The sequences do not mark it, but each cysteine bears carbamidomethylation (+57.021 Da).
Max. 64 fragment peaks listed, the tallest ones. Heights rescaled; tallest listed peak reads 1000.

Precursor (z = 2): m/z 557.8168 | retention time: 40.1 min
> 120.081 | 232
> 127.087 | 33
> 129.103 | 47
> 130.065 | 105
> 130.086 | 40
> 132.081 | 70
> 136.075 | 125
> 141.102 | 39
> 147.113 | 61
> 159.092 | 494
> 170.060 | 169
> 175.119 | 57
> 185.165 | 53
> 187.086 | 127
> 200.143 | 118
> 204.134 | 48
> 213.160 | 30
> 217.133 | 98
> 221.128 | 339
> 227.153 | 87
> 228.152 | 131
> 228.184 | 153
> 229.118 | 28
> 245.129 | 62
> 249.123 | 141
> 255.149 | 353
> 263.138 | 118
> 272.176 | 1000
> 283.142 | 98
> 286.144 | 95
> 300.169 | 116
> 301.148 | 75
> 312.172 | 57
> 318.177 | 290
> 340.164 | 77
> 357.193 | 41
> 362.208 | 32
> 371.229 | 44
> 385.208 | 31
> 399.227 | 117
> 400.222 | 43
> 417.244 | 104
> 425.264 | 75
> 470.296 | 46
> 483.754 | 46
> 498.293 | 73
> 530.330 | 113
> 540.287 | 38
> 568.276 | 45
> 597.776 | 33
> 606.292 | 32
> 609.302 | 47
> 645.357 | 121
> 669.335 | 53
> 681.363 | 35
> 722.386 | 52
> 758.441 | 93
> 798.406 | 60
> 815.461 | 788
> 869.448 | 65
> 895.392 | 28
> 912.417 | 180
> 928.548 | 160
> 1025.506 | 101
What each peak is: 129.103 = y1-H2O, 130.086 = y1-NH3, 147.113 = y1, 159.092 = immonium W, 185.165 = int LV-CO, 204.134 = y2, 213.160 = int LV, 229.118 = int LD, 272.176 = a2, 300.169 = b2, 301.148 = y3-NH3, 318.177 = y3, 357.193 = b3, 399.227 = y8-H2O^2, 400.222 = y4-NH3, 417.244 = y4, 530.330 = y5, 645.357 = y6, 758.441 = y7, 815.461 = y8, 928.548 = y9
Best candidate: WIGLDLVNGK
Est. probability: 99%
PTMs: none
Calculated monoisotopic mass: 1113.6182 Da
Precursor mass error: +0.7 ppm
Explained intensity: 49%
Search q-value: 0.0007
From protein: T-complex protein 1 subunit alpha (TCP1, A0A3Q2HLJ5)
Protein's organism: Equus caballus

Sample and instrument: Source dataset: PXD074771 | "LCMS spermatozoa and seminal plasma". organism=Equus caballus. Paired proteomic comparison of seminal plasma and spermatozoa fractions obtained from the same ejaculates of adult stallions. The aim is to compare abundance-based functional specialization between the two semen compartments. Experimental condition: material: spermatozoa (semen pellet). The proteins had been digested by trypsin. MS/MS on Q Exactive HF, fragmentation by HCD.